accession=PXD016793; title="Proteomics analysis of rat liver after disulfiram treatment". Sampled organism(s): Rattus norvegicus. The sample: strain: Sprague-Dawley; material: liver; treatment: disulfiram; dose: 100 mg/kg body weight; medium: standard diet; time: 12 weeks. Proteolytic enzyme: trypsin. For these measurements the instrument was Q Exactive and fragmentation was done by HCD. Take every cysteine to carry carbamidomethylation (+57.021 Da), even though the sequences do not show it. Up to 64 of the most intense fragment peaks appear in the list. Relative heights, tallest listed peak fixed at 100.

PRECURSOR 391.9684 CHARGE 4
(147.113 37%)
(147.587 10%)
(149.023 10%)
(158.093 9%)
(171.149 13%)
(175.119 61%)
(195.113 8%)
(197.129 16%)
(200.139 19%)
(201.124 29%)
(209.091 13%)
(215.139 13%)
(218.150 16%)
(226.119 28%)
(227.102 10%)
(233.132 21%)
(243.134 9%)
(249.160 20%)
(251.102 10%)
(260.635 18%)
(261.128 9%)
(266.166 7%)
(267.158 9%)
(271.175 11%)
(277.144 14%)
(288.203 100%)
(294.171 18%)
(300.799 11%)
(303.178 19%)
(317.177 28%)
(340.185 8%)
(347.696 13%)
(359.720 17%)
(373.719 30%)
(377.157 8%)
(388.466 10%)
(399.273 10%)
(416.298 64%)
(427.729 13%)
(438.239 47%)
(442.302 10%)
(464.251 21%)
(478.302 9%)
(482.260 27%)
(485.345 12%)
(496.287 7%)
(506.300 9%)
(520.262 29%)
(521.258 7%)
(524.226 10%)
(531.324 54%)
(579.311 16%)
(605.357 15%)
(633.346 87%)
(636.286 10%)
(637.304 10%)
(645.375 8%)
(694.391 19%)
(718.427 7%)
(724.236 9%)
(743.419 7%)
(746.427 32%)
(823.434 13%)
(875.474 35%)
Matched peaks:
147.113,y1
218.150,y2
478.302,y4
743.419,y7
243.134,b2
347.696,b6++
200.139,y2-H2O
201.124,y2-NH3
427.729,y8-NH3++
482.260,b4-H2O
579.311,b5-H2O
215.139,a2
Top hit: ELKEPPQGAHFLAK
Match confidence: probable, 90%
Modifications: none | Chemical formula: C72H113N19O20 | Monoisotopic mass: 1563.8409 Da | Explained intensity: 16% | Backbone bonds with an ion: 6 of 13 | Protein: Dihydrofolate reductase (Dhfr, Q920D2) | Taxon: Rattus norvegicus | Residues whose order the peaks leave open: E1-L2, K3-P6, G8-H10, F11-L12